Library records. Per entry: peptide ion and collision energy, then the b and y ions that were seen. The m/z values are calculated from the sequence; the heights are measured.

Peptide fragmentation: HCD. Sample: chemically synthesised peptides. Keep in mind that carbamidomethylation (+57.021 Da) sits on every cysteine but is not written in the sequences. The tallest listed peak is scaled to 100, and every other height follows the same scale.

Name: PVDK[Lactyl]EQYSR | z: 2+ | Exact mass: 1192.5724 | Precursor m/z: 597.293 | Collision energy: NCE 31
          MZ           RA   annotation
     175.119           53           y1
     197.128           54           b2
     262.151            5           y2
     312.155           12           b3
     425.214           14           y3
     441.719            4         y6++
     499.233            8         y7++
     553.273           34           y4
     641.314            2           b5
     682.315           34           y5
     769.373            5           b6
     882.432           23           y6
     997.458          100           y7
    1096.527           31           y8

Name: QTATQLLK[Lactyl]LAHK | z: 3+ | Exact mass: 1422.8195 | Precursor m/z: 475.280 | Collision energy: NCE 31
          MZ           RA   annotation
     147.113           54           y1
     230.114           34           b2
     234.650            5         y4++
     284.172           56           y2
     301.151           20           b3
     334.708            8         y5++
     355.209           39           y3
     391.250           28         y6++
     402.198           12           b4
     447.792           19         y7++
     468.293           59           y4
     478.774            1         b8++
     511.821           12         y8++
     530.257           12           b5
     535.316            2         b9++
     562.345           35         y9++
     597.864           18        y10++
     643.341            8           b6
     648.388           13        y11++
     668.409          100           y5
     756.425            8           b7
     781.493           55           y6
     894.577           29           y7
    1022.636            4           y8
    1123.683            1           y9

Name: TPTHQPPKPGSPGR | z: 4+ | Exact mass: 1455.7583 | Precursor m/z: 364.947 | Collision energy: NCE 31
          MZ           RA   annotation
     165.100           15         y3++
     175.119           36           y1
     199.108           30           b2
     208.616           14         y4++
     219.111           29         b4++
     232.140           17           y2
     285.653           27         y6++
     298.171           16        y9+++
     329.193          100           y3
     386.544            8       y11+++
     398.227            9         y8++
     446.754           67         y9++
     452.577           34       y13+++
     570.299           78           y6
     579.312           21        y11++
     698.394           16           y7
     795.447            7           y8
     892.500           10           y9

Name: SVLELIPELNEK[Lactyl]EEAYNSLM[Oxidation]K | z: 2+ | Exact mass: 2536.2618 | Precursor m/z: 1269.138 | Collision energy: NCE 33
          MZ           RA   annotation
     147.113           13           y1
     187.108           21           b2
     294.148           16           y2
     300.192           40           b3
     429.234          100           b4
     494.264            8           y4
     542.318           45           b5
     608.307           13           y5
     771.371           10           y6
     842.408           11           y7
     941.941           10        y15++
     971.450           14           y8
    1100.493            8           y9
    1300.609            7          y10
    1543.694            8          y12
    1882.874           25          y15

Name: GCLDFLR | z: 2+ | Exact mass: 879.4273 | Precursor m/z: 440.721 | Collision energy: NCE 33
          MZ           RA   annotation
     175.119           50           y1
     218.059           45           b2
     288.203           10           y2
     435.271           70           y3
     550.298           76           y4
     663.382          100           y5

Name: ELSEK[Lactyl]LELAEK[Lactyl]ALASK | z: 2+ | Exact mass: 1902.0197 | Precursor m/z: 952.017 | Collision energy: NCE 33
          MZ           RA   annotation
     147.113           32           y1
     234.145           38           y2
     243.134           33           b2
     305.182           55           y3
     330.166           49           b3
     418.266           41           y4
     459.209            8           b4
     489.303           46           y5
     659.325           29           b5
     689.419           36           y6
     772.409           12           b6
     818.462           53           y7
     889.499           77           y8
     901.451            5           b7
    1002.583           67           y9
    1014.535           10           b8
    1131.626          100          y10
    1244.710           84          y11
    1444.826           25          y12
    1573.868            7          y13
    1660.900           17          y14

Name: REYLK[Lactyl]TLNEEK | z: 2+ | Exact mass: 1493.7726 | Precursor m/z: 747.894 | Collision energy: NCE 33
          MZ           RA   annotation
     147.113           71           y1
     276.155           63           y2
     286.151            8           b2
     381.711           12         b5++
     405.198           20           y3
     432.235           18         b6++
     449.214           11           b3
     488.777            4         b7++
     519.241           36           y4
     545.798            4         b8++
     562.298           38           b4
     610.320           33         b9++
     632.325           17           y5
     733.373           24           y6
     762.414           83           b5
     863.462           75           b6
     933.489           10           y7
     976.546           77           b7
    1046.573            8           y8
    1090.589           77           b8
    1209.636            6           y9
    1219.632          100           b9
    1338.679            5          y10
    1348.674           70          b10

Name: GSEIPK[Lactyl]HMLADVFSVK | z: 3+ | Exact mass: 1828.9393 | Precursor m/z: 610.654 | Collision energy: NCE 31
          MZ           RA   annotation
     145.061           44           b2
     147.113           31           y1
     246.181           19           y2
     274.103           50           b3
     333.213           16           y3
     387.187            9           b4
     411.211            2         b7++
     480.282           15           y4
     484.240            2           b5
     573.802           36        y10++
     579.350           18           y5
     673.860           11        y11++
     684.356            2           b6
     694.377            7           y6
     722.387          100        y12++
     765.414           20           y7
     778.929           21        y13++
     878.498           33           y8
    1009.539           15           y9
    1136.577            1          b10
    1146.598           24          y10
    1346.714            5          y11

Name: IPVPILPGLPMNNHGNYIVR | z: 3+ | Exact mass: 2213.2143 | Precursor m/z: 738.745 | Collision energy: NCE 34
          MZ           RA   annotation
     175.119           14           y1
     211.144          100           b2
     274.187            3           y2
     310.213           15           b3
     387.271            3           y3
     407.265            5           b4
     429.733            3         y7++
     520.349            4           b5
     543.776            4         y9++
     550.335            1           y4
     609.296            3        y10++
     657.822           58        y11++
     664.378            2           y5
     714.364            7        y12++
     721.399           21           y6
     742.875            7        y13++
     787.508            1           b8
     791.401           82        y14++
     847.943           14        y15++
     858.458           10           y7
     900.592            2           b9
     953.012            8        y17++
     972.501            7           y8
    1086.544            8           y9
    1217.584            5          y10
    1314.637           56          y11
    1427.721            2          y12
    1484.743            4          y13
    1581.795           30          y14
    1694.880            3          y15

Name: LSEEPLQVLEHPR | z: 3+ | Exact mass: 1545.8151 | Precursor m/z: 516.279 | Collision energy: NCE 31
          MZ           RA   annotation
     175.119          100           y1
     201.123           76           b2
     205.119           10         y3++
     269.640            4         y4++
     272.172           34           y2
     330.166           13           b3
     375.716            1         y6++
     409.231           16           y3
     439.746            4         y7++
     459.209           10           b4
     496.288            7         y8++
     538.273           21           y4
     544.814           63         y9++
     651.357           54           y5
     669.345            2           b6
     673.857            7        y11++
     717.373           14        y12++
     750.426           31           y6
     797.404            3           b7
     878.484           20           y7
     896.472            7           b8
     991.568            6           y8
    1088.621           11           y9
    1217.664            6          y10

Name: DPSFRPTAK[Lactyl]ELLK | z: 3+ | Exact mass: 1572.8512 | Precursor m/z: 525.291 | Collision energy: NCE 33
          MZ           RA   annotation
     147.113           29           y1
     187.144            7         y3++
     213.087           17           b2
     260.197           18           y2
     300.119            4           b3
     351.723            2         y5++
     373.281            8           y3
     401.198            2         b7++
     502.324            6           y4
     564.343            5         y9++
     603.289            2           b5
     637.877           32        y10++
     681.393          100        y11++
     702.440            7           y5
     729.919            8        y12++
     773.477            6           y6
     971.577            7           y8

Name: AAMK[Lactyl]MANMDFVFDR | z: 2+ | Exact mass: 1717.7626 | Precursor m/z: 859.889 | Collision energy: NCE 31
          MZ           RA   annotation
     143.081            3           b2
     175.119           84           y1
     274.122           16           b3
     290.146            8           y2
     437.214           34           y3
     461.203            8         b8++
     474.238           32           b4
     522.234            2         y8++
     536.283           19           y4
     605.279           13           b5
     676.316            4           b6
     683.351           23           y5
     715.319            1        b12++
     723.331            5        y11++
     798.378           29           y6
     824.370            2        y13++
     921.399            1           b8
     929.419           24           y7
    1043.462           45           y8
    1114.499           76           y9
    1245.539          100          y10
    1445.655           12          y11
    1576.696            2          y12

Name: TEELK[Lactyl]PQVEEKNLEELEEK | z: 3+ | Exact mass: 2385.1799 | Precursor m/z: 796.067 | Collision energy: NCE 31
          MZ           RA   annotation
     147.113          100           y1
     203.103           89         y3++
     231.098           57           b2
     276.155           11           y2
     360.140           20           b3
     405.198           39           y3
     473.224           23           b4
     628.306            2        b10++
     695.341            3        y11++
     776.367           41           y6
     805.917            8        b13++
     857.431            4        y14++
     957.489           20        y15++
    1003.494           30           y8
    1488.743            2          y12

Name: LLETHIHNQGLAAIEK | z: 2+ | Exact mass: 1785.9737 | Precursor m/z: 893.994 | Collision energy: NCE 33
          MZ           RA   annotation
     147.113           38           y1
     227.175           21           b2
     276.155           56           y2
     356.218            7           b3
     389.239           44           y3
     457.266            8           b4
     460.277           28           y4
     531.314           31           y5
     572.299           83        b10++
     594.325           56           b5
     628.841           64        b11++
     664.359          100        b12++
     665.865           19        y12++
     699.878           54        b13++
     701.419           15           y7
     707.409           38           b6
     716.389           32        y13++
     780.910            7        y14++
     829.478           10           y8
     844.468           23           b7
     943.521           40           y9
     958.510            8           b8
    1080.580           85          y10
    1086.569           15           b9
    1143.591           13          b10
    1193.664           28          y11
    1256.675           25          b11
    1327.712           30          b12
    1330.723            8          y12
    1398.749           33          b13
    1511.833           13          b14
    1640.875            8          b15